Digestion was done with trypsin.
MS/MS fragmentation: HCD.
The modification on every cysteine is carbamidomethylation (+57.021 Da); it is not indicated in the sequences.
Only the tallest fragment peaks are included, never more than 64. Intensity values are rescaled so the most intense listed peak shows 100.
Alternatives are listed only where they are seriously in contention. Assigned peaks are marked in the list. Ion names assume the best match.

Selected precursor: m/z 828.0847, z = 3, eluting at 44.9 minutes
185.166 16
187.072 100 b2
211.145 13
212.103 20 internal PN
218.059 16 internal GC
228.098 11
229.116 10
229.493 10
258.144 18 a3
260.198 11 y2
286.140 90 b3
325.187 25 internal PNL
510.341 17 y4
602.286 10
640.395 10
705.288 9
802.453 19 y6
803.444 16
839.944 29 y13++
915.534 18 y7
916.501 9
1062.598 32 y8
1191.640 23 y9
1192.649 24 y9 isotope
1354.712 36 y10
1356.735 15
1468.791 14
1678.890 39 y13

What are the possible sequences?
{"GEVLGCTSPNLYEFLYEHIIK": "high"}

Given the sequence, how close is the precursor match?
The computed m/z is 828.0823; the error is therefore +2.9 ppm.

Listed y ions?
y2, y4, y6, y7, y8, y9, y10 and y13.